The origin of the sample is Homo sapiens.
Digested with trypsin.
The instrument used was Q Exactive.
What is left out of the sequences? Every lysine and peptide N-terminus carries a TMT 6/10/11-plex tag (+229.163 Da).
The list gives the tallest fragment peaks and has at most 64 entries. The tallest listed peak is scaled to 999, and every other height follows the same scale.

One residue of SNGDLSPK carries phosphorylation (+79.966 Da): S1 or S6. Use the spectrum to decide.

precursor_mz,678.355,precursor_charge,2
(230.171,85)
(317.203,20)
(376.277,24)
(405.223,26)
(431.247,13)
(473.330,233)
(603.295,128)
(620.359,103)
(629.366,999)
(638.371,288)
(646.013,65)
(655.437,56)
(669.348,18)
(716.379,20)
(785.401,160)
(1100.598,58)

The signal assigned to b1 at 317.203, b4 at 603.295 and b5 at 716.379 is compatible with S6 and not with S1. Position of the modification: S6. Written out: SNGDLS(+79.97)PK.

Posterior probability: 99%
Peak assignments: 230.171 -> tag ion, 317.203 -> b1, 376.277 -> y1, 431.247 -> b2, 473.330 -> y2, 603.295 -> b4, 629.366 -> precursor-H3PO4++, 655.437 -> y4-H3PO4, 669.348 -> precursor-H2O++, 716.379 -> b5, 785.401 -> b6-H3PO4